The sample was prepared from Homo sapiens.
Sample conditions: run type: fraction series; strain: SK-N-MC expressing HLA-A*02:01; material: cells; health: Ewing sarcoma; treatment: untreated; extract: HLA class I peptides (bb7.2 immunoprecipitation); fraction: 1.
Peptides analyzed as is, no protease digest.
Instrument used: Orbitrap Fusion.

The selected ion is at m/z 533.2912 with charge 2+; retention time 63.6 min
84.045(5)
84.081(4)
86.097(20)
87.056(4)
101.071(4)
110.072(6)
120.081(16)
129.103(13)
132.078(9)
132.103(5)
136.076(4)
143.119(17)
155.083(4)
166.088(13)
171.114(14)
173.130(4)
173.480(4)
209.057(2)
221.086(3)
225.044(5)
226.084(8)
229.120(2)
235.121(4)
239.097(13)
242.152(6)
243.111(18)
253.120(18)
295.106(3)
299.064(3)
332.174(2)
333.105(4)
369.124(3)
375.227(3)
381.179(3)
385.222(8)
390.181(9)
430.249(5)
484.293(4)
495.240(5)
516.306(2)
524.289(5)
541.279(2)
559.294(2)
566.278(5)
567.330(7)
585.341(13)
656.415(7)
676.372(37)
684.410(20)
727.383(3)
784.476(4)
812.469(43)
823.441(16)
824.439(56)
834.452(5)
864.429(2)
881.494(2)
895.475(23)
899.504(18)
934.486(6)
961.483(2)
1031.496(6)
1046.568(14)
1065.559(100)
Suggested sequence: GLAPPHYPTL
ID confidence: 0.90
Lower-ranked matches: none
Monoisotopic mass: 1064.5655 Da
Error: +2.2 ppm
Protein match: Zinc finger protein 384 (ZNF384, Q8TF68)
Species: Homo sapiens
Measured neutral mass: 1064.568 Da
Peak identities: 86.097 (immonium L/I), 110.072 (immonium H), 132.103 (y1), 136.076 (immonium Y), 143.119 (a2), 171.114 (b2), 242.152 (b3), 332.174 (int(PPH)), 495.240 (int(PPHY)), 524.289 (parent-H2O²⁺), 727.383 (y6), 824.439 (y7), 895.475 (y8), 934.486 (b9)
Probable co-eluting peptide: RLDVTVQSF (2+), giving 166.088 (y1), 253.120 (y2), 381.179 (y3), 385.222 (b3), 484.293 (b4), 585.341 (b5), 684.410 (b6), 812.469 (b7), 899.504 (b8)